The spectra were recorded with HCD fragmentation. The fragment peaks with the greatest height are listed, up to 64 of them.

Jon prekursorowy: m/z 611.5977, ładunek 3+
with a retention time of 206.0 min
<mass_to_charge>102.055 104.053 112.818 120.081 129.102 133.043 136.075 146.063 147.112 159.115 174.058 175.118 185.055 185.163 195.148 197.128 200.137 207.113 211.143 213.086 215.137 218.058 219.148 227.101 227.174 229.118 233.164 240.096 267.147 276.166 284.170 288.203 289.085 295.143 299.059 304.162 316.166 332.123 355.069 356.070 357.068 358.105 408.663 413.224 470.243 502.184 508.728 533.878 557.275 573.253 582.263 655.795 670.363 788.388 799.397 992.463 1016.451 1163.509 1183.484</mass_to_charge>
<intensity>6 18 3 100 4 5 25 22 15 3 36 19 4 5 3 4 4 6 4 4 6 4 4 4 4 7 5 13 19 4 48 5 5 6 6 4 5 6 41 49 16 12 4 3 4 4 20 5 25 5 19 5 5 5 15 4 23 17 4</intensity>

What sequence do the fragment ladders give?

The precursor m/z of 611.5977 at charge 3+ translates to a neutral mass of 1831.771 Da.

y series, read from the C-terminus, beginning at water plus a proton (19.018):
y1 175.118: +156.100 = R
y2 276.166: +101.048 = T
y3 413.224: +137.058 = H
y4 470.243: +57.019 = G
y5 557.275: +87.032 = S
y6 670.363: +113.088 = L/I
y7 799.397: +129.034 = E
y9 1016.451: +217.054 = possibly C(+57.02) + G (order not shown)
y10 1163.509: +147.058 = F
End of the y ladder to MH+: 669.27 = an unresolved gap

b series from the N-terminal end, starting value H+ (1.007):
b1 174.058: +173.051 = M with the terminal +42.01
b2 289.085: +115.027 = D

Joining the ladders at b 289.085 and y 1163.509: 381.19 = an unresolved gap

Sequence with mass gaps: (ac)-MD[gap 381.19]F[gap 217.054]ELSGHTR. I and L are not distinguished.

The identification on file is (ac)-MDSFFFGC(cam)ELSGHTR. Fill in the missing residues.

- SFF: calculated 381.169, observed 381.19
- GC(cam): calculated 217.052, observed 217.054
Whole peptide: calculated 1831.766 Da, measured 1831.771.

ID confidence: secure
Fragment assignments: 102.06 is E immonium; 104.05 is M immonium; 120.08 is F immonium; 133.04 is C(cam) immonium; 146.06 is a1; 174.06 is b1; 175.12 is y1; 207.11 is y3(2+); 218.06 is int GC(cam); 267.15 is int FF-CO; 276.17 is y2; 289.09 is b2; 295.14 is int FF; 358.11 is b3-H2O; 413.22 is y3; 470.24 is y4; 508.73 is y9(2+); 557.28 is y5; 573.25 is y10-H2O(2+); 582.26 is y10(2+); 655.80 is y11(2+); 670.36 is y6; 799.40 is y7; 1016.45 is y9; 1163.51 is y10